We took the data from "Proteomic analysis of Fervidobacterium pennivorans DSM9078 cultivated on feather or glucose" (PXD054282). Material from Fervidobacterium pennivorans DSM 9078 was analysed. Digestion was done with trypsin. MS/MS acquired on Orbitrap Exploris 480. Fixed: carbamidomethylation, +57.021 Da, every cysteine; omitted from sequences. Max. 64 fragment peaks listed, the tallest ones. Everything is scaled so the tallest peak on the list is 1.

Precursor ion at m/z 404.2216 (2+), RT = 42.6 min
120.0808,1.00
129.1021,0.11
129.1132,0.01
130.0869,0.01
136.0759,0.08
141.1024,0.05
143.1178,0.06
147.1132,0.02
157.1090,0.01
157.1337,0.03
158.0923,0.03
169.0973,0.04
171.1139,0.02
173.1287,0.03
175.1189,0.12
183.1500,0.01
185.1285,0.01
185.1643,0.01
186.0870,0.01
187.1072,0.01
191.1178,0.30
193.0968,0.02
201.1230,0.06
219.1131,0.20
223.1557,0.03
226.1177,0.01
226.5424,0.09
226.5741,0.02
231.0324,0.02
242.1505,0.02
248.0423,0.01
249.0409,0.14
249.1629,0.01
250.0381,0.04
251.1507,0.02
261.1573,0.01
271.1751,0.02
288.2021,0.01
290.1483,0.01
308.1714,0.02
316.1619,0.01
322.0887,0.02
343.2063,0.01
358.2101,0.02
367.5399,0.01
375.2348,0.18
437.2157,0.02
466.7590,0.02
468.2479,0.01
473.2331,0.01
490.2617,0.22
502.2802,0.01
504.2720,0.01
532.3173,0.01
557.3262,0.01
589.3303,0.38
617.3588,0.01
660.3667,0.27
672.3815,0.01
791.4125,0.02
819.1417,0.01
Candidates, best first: {"FAVDSIR": "near certain"}
Calculated mass: 806.4287 Da
Intensity explained: 73%
Cleavages seen: 6 of 6
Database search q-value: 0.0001
Taxon: Fervidobacterium pennivorans
Precursor neutral mass: 806.429 Da
Order taken from the database: none
Ion assignments:
120.08: imm F
589.33: y5
191.12: a2
660.37: y6
490.26: y4
219.11: b2
375.23: y3
175.12: y1
143.12: internal AV-CO
201.12: internal SI
173.13: internal SI-CO
158.09: y1-NH3
358.21: y3-NH3
171.11: internal AV
271.18: y2-NH3
473.23: y4-NH3
288.20: y2
129.11: imm R
157.11: y1-H2O